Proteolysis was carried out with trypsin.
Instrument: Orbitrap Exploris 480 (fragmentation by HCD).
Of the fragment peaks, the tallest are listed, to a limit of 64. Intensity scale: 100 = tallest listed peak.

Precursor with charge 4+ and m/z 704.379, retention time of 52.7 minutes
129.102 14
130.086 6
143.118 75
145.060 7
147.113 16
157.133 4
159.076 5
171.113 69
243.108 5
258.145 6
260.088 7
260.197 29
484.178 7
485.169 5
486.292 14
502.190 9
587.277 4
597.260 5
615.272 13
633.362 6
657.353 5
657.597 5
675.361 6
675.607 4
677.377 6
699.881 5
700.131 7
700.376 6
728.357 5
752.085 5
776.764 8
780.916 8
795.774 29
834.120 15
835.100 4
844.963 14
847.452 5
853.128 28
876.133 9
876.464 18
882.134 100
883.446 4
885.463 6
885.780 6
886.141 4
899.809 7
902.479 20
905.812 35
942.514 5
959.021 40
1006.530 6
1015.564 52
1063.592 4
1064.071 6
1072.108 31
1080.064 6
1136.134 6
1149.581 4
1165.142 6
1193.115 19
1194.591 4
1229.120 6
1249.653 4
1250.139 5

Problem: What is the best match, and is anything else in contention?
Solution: VASGDGGQIIIDKAEEVLRTEFPELK
Confidence in the match: confident

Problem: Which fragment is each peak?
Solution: 129.10 [y1-H2O+]; 130.09 [y1-NH3+]; 143.12 [a2+]; 145.06 [int. SG]; 147.11 [y1+]; 159.08 [int. AS]; 171.11 [b2+]; 243.11 [int. GGQ]; 258.15 [b3+]; 260.09 [int. SGD]; 260.20 [y2+]; 486.29 [y4+]; 633.36 [y5+]; 677.38 [y17+++]; 699.88 [p-H2O++++]; 700.13 [p-H2O++++ M+1]; 700.38 [p-H2O++++ M+2]; 776.76 [y20+++]; 780.92 [y13++]; 795.77 [y21+++]; 834.12 [y22+++]; 844.96 [y14++]; 853.13 [y23+++]; 882.13 [y24+++]; 902.48 [y15++]; 905.81 [y25+++]; 959.02 [y16++]; 1015.56 [y17++]; 1063.59 [y18-NH3++]; 1072.11 [y18++]; 1136.13 [y19++]

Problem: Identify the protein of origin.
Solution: ROK family protein (Amuc_0590, B2UPF0), residues 409 to 434.

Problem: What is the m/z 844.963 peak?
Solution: Peak m/z 844.963 -> y14++: the last 14 residues (KAEEVLRTEFPELK), charge 2+.

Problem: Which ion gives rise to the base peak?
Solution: It is y24+++ at m/z 882.134: the last 24 residues (SGDGGQIIIDKAEEVLRTEFPELK), charge 3+.